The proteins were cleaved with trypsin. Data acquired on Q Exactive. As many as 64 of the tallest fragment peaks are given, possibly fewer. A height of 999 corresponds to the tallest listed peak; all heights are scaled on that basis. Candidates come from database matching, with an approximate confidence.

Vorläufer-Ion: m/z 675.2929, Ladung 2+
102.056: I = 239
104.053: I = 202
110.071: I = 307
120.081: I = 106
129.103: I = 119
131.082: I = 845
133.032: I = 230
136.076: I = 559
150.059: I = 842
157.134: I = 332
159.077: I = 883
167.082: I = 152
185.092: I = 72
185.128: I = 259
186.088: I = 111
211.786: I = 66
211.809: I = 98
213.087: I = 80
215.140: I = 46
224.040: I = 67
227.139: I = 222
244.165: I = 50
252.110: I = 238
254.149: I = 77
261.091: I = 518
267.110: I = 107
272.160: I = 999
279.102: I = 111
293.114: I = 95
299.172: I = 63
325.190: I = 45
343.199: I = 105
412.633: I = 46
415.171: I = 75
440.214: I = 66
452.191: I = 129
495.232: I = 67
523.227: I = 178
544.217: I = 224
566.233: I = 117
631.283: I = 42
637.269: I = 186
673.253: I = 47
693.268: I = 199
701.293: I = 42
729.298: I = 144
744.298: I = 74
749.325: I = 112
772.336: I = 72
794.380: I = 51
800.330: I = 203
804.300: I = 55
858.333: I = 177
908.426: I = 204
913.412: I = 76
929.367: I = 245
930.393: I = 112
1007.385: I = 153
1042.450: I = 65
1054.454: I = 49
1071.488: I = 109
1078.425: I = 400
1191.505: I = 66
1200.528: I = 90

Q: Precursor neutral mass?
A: A neutral mass of 1348.571 Da follows from (m/z − 1.00728) × 2.

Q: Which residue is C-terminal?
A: Methionine, M.

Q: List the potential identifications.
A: SAIANAEHNYEM [0.99]

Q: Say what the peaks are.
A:
ion	m/z
y1 +M	150.059
y2 +E	279.102
y5 +HNY	693.268
y8 +NAE	1007.385
y9 +A	1078.425
y10 +I	1191.505
b2 +SA	159.077
b3 +I	272.160
b4 +A	343.199
b8	794.380
b9 +N	908.426
b10 +Y	1071.488
b11 +E	1200.528
y2-H2O	261.091
y6-H2O	804.300
b3-H2O	254.149
b4-H2O	325.190
b5-NH3	440.214
b10-NH3	1054.454
a2	131.082
a3	244.165
internal AI-CO	157.134
internal AI	185.128
internal AN	186.088
internal HN	252.110
internal EH	267.110
internal YE	293.114
internal IAN	299.172
internal HNY	415.171
internal NAEH	452.191
internal EHNY	544.217
imm E	102.056
imm M	104.053
imm H	110.071
imm Y	136.076

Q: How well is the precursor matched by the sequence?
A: By calculation the m/z is 675.2932, which means an error of -0.4 ppm.

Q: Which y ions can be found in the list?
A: y1, y2, y5, y8, y9 and y10.

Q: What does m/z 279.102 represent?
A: The peak at m/z 279.102 belongs to y2, i.e. the last 2 residues (EM), charge 1+.